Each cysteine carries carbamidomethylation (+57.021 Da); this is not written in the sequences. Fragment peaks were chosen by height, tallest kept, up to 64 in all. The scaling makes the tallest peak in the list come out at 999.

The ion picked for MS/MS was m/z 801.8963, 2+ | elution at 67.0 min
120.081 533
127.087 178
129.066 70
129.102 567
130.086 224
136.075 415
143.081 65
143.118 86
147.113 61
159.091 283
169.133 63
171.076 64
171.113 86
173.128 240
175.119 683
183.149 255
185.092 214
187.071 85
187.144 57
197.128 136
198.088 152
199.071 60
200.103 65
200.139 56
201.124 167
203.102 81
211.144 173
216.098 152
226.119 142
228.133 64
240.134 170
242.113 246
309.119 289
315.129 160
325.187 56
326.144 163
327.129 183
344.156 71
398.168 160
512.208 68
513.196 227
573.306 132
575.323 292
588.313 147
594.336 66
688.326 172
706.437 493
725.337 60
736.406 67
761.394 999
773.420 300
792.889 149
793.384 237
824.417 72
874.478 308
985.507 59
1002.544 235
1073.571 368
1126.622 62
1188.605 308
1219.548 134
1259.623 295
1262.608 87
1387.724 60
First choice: QSQADAQLPNLFDR, 99%
Modifications: none | Monoisotopic mass: 1601.7798 Da | Share of listed intensity explained: 49% | Cleavages seen: 8 of 13 | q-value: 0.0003 | Protein match: C2 DOCK-type domain-containing protein (DPMN_091728, A0A9D4QZI0) | Position in protein: 192-205 | Measured neutral mass: 1601.778 Da | Residues whose order the peaks leave open: Q1-S2, P9-D13
Fragment matches: 761.394 (y6), 175.119 (y1), 120.081 (imm. F), 1073.571 (y9), 874.478 (y7), 1188.605 (y10), 183.149 (internal LP-CO), 793.384 (precursor-NH3++), 1002.544 (y8), 513.196 (b5-NH3), 327.129 (b3-NH3), 211.144 (internal LP), 326.144 (b3-H2O), 315.129 (internal QAD), 398.168 (b4-NH3), 198.088 (b2-H2O), 216.098 (b2), 792.889 (precursor-H2O++), 187.071 (internal AD), 344.156 (b3), 512.208 (b5-H2O), 200.103 (internal QA), 228.133 (internal NL), 199.071 (b2-NH3), 985.507 (y8-NH3), 325.187 (internal LPN), 200.139 (internal NL-CO)

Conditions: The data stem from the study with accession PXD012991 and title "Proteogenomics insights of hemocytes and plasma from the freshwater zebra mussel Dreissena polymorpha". The sample material stems from Dreissena polymorpha. The digesting enzyme was trypsin. Instrument for these spectra: Q Exactive.